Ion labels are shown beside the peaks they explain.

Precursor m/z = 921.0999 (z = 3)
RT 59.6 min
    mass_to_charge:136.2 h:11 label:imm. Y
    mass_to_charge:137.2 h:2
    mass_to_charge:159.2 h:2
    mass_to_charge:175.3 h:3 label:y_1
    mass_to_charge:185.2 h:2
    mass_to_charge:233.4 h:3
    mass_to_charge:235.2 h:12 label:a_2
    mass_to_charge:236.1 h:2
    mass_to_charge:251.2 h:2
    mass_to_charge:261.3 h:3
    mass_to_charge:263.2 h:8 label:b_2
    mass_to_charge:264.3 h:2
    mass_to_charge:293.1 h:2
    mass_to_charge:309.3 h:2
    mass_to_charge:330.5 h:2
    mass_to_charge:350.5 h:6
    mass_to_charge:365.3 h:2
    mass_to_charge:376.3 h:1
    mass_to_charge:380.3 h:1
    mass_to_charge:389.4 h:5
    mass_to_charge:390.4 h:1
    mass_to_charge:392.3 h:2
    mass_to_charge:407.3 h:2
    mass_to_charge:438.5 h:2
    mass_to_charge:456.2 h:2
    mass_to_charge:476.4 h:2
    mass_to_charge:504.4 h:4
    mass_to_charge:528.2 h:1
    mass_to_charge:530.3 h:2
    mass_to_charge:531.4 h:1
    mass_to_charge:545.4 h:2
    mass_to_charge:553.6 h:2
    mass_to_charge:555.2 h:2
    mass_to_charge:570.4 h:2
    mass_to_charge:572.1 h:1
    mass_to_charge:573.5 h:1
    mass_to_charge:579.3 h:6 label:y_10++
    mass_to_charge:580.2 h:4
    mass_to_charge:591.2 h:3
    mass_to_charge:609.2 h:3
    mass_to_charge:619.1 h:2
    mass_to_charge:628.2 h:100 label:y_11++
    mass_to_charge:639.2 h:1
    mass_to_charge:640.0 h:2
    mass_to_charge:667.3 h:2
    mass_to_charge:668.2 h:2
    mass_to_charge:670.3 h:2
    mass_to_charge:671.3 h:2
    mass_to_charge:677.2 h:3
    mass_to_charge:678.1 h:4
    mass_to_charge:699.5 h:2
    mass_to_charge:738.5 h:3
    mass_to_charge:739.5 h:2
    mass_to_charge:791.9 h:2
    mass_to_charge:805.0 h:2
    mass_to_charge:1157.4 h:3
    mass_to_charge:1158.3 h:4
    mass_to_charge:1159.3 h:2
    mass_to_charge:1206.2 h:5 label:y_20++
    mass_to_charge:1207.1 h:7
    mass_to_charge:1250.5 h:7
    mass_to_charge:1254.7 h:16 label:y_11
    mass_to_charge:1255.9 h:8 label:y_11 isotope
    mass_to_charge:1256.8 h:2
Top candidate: VYSPYQDYYEVVPPNAHEATYVR picked at isotope +1 - 0.40; or VYSPYQ(+0.98)DYYEVVPPNAHEATYVR - 0.35
Either deamidation, or the instrument picked a heavier isotope.

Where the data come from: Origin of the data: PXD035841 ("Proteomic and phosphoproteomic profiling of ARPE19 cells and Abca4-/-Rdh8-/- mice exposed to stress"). Organisms in this study: Homo sapiens and Mus musculus. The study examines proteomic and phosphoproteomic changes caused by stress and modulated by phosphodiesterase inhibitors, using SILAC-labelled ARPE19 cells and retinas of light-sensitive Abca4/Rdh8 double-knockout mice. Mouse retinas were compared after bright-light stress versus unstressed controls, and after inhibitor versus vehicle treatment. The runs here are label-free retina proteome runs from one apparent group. Proteolytic enzyme: trypsin. Data were collected with HCD fragmentation on Orbitrap Fusion Lumos. Fragment masses are of low resolution, good to about 0.5 m/z.